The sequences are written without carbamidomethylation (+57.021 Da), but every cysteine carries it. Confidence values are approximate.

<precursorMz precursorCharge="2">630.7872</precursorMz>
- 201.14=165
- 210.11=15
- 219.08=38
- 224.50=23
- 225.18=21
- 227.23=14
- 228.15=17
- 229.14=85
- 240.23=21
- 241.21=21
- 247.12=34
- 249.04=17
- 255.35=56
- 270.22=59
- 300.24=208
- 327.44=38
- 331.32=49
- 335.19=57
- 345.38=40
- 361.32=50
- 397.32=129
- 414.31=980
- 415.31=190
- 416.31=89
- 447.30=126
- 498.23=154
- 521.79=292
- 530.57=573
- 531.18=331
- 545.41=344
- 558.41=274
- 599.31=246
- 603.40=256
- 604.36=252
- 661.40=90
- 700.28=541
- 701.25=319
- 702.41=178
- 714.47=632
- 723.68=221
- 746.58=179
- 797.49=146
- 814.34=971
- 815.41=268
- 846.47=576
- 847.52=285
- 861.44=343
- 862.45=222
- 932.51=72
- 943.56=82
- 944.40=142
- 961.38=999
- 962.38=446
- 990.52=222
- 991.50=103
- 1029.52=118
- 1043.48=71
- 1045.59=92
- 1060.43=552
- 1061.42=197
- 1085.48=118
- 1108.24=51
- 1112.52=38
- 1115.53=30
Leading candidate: SIVFNSDYCR (prob. 99%)
Modifications: only the fixed ones | Molecular formula: C54H81N15O18S | Calculated monoisotopic mass: 1259.5605 Da | Backbone bonds with an ion: 6 of 9 | Species: Mus musculus | Order not shown by the fragments: S1-I2, S6-D7, C9-R10
Peak labels: b2 at 201.14 | b3 at 300.24 | y2 at 335.19 | b4 at 447.30 | y3 at 498.23 | y8-H2O²⁺ at 521.79 | y8²⁺ at 530.57 | y5 at 700.28 | y5 13C at 701.25 | y6 at 814.34 | y6 13C at 815.41 | y7-NH3 at 944.40 | y7 at 961.38 | y7 13C at 962.38 | y8-NH3 at 1043.48 | y8 at 1060.43 | y8 13C at 1061.42

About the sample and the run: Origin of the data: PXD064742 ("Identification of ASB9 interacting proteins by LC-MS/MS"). The analysed material came from Mus musculus. Testis lysate immunoprecipitated with anti-ASB9 antibody on Dynabeads A; SDS elution, SDS-PAGE, in-gel reduction, alkylation and tryptic digestion; C18 StageTip cleanup; LTQ Orbitrap Velos with CID ion-trap MS/MS; MaxQuant peak lists. The sample: material: testis lysate; treatment: immunoprecipitation with anti-ASB9 antibody; extract: ASB9 immunoprecipitate, in-gel digest. Proteins were cut into peptides with trypsin. Spectrometer: LTQ Orbitrap Velos. The fragment scans are low resolution (about ±0.5 m/z).